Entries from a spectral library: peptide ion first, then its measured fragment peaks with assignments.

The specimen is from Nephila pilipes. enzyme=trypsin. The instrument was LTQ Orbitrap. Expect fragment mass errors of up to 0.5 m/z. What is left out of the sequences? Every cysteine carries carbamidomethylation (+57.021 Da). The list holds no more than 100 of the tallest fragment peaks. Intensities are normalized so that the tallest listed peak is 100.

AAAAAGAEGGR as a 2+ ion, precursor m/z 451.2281
143.1	1	?
169.0	2	?
214.1	7	?
232.2	3	y2
239.9	2	?
257.1	7	a4
285.1	14	b4
289.1	18	y3
311.2	6	?
328.1	7	a5
342.2	2	?
344.7	1	?
356.1	45	b5
380.2	19	y9^2
380.9	2	?
413.3	11	b6
415.7	2	?
418.3	17	y4
429.6	1	?
433.3	2	?
434.2	5	?
442.2	15	precursor-H2O^2
443.0	2	?
466.3	3	b7-H2O
484.2	10	b7
489.3	13	y5
528.4	2	?
546.3	100	y6
547.3	5	y6 iso1
559.3	1	?
595.2	1	?
613.2	13	b8
617.3	49	y7
618.5	4	y7 iso1
670.3	4	?
688.4	16	y8
689.6	1	y8 iso1
746.4	1	?
759.5	12	y9
760.6	1	y9 iso1
Match probability: 99%